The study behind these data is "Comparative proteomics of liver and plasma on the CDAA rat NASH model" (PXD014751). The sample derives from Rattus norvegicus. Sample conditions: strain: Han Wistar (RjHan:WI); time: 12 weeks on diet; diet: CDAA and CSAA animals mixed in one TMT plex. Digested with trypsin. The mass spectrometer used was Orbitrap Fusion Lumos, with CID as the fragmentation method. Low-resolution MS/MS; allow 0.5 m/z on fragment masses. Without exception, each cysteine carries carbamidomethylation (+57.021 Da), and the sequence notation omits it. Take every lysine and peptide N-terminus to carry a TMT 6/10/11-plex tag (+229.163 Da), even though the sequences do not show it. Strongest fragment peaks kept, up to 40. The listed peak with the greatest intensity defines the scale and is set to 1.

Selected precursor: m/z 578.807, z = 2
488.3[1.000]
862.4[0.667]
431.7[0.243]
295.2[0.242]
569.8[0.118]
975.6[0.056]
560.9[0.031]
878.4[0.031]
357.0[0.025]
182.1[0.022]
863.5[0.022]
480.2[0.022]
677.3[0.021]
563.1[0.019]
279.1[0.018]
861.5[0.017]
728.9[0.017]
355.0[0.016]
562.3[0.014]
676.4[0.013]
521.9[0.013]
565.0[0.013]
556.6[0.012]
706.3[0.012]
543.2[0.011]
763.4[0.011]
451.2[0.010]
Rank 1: YSPEGVLY
Match confidence: 99%
Modifications: only the fixed ones; Calculated mass: 1155.6015 Da; Intensity explained: 45%; Backbone bonds with an ion: 5 of 7; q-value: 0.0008; Termini: one end was not made by the enzyme
Marked peaks: 182.1 [y1], 295.2 [y2], 480.2 [b2], 562.3 [y5-H2O], 569.8 [parent-H2O^2], 677.3 [y6], 706.3 [b4], 763.4 [b5], 862.4 [b6], 863.5 [b6 isotope], 975.6 [b7]